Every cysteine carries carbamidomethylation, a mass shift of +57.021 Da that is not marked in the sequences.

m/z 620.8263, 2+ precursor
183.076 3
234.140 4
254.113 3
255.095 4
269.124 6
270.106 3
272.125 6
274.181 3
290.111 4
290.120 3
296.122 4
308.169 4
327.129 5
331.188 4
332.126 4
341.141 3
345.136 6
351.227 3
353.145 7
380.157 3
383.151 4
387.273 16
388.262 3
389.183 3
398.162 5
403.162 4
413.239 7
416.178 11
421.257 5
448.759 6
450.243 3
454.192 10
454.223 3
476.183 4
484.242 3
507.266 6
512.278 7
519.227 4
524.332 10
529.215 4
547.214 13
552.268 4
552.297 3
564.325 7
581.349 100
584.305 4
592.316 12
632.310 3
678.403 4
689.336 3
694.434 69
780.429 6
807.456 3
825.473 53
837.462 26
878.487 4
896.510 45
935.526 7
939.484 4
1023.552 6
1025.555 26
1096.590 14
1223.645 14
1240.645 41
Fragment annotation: int(AEA-H2O) 254.113, int(AEA) 272.125, int(IGH) 308.169, b_4-H2O 327.129, int(EAM) 332.126, b_4 345.136, y_3 387.273, b_5-H2O 398.162, int(AEAM) 403.162, y_7++ 413.239, b_5 416.178, int(IGHL) 421.257, y_8++ 448.759, b_10++ 484.242, y_4 524.332, b_6-H2O 529.215, b_6 547.214, y_5-NH3 564.325, y_5 581.349, y_11++ 592.316, y_6 694.434, y_7 825.473, y_8 896.510, y_9 1025.555, y_10 1096.590, parent 1240.645
Peptide: GSAEAMIGHLVR - confident
Elemental formula: C52H89N17O16S | Calculated mass: 1239.6394 Da | Precursor mass error: -1.1 ppm | Backbone bonds with an ion: 10 of 11 | Protein: Cyanophycinase (CCNA_00613, A0A0H3C454) | Protein positions: 111-122 | Organism: Caulobacter vibrioides | Measured neutral mass: 1239.638 Da

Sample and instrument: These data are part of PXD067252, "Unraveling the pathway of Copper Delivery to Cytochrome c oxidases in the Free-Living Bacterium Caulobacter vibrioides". Species: Caulobacter vibrioides NA1000. Sample conditions: strain: NA1000; material: whole cells. The enzyme used for digestion was trypsin. Instrument used: timsTOF Pro.